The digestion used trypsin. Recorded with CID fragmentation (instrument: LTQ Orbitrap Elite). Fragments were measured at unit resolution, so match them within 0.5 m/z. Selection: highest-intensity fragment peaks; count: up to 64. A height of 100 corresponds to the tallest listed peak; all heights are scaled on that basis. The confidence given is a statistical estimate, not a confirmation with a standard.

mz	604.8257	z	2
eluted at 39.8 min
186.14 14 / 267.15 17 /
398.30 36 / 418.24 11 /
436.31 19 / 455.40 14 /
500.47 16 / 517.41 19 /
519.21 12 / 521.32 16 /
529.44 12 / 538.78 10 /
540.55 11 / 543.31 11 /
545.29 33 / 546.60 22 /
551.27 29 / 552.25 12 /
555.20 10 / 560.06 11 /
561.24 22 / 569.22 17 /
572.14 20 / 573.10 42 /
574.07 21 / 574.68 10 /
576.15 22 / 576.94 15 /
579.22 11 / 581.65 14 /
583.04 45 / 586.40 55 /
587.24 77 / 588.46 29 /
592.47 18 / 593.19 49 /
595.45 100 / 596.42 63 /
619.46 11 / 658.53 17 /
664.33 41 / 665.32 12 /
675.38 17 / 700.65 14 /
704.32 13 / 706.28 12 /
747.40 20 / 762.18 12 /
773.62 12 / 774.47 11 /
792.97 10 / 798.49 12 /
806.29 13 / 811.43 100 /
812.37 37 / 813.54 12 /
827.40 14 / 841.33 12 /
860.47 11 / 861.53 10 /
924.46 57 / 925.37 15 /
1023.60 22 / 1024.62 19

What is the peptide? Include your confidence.
GKVIFIDM[+15.9949]NR
Confidence: 99%
Runners-up: none close

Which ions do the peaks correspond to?
y3 at 436.31, y4 at 551.27, y5 at 664.33, y6 at 811.43, y7 at 924.46, y8 at 1023.60, b2 at 186.14, b4 at 398.30, b5 at 545.29, b6 at 658.53, b7 at 773.62, y3-18 at 418.24, b3-18 at 267.15, a5 at 517.41, y4 isotope at 552.25, y5 isotope at 665.32, y6 isotope at 812.37, y7 isotope at 925.37

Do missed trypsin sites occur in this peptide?
Yes: after K2 (1 in all).